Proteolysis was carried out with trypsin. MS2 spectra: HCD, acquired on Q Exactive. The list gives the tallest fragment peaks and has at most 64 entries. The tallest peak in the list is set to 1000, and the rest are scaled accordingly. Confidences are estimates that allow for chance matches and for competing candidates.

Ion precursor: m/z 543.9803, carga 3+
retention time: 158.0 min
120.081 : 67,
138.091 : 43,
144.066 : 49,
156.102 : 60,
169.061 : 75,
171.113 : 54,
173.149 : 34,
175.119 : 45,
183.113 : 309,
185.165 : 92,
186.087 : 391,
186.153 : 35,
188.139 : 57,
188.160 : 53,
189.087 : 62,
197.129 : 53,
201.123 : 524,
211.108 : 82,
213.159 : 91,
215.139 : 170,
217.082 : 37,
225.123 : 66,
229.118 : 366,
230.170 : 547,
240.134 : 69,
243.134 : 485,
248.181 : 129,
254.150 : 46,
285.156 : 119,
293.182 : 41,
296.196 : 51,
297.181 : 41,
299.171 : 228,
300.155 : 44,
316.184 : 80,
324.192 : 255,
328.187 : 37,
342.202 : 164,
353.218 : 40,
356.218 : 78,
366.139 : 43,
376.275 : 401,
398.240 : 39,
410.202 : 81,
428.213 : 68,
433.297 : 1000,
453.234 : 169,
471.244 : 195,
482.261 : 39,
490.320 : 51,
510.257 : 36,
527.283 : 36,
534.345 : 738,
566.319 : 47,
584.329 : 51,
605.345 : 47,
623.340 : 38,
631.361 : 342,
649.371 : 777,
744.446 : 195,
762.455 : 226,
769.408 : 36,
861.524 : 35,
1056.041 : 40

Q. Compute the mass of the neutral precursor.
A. Taking the proton mass 1.00728 off the m/z and then multiplying by 3 gives 1628.919 Da.

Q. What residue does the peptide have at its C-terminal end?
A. Lysine, symbol K.

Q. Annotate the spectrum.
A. 376.275: y1; 433.297: y2; 534.345: y3; 649.371: y4; 762.455: y5; 861.524: y6; 229.118: b2; 342.202: b3; 471.244: b4; 584.329: b5; 769.408: b7; 631.361: y4-H2O; 316.184: y4-H2O(2+); 744.446: y5-H2O; 211.108: b2-H2O; 324.192: b3-H2O; 453.234: b4-H2O; 566.319: b5-H2O; 623.340: b6-H2O; 201.123: a2; 171.113: LG internal; 185.165: VL-CO internal; 186.087: GQ internal; 189.087: DT-CO internal; 213.159: VL internal; 215.139: LE-CO internal; 217.082: DT internal; 225.123: LE-H2O internal; 243.134: LE internal; 285.156: GQV internal; 299.171: LGQ internal; 300.155: ELG internal; 328.187: VLD internal; 356.218: LEL internal; 398.240: LGQV internal; 428.213: ELGQ internal; 230.170: intact tag

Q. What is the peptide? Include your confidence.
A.
#1 EVLELGQVLDTGK(+229.16) | 99%

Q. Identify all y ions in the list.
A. y1, y2, y3, y4, y5 and y6.

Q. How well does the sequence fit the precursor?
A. A theoretical m/z of 543.9802 puts the error at +0.2 ppm.

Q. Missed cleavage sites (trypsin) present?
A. It has none.

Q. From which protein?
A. Protein canopy homolog 4 (CNPY4, Q8N129), residues 60 to 72.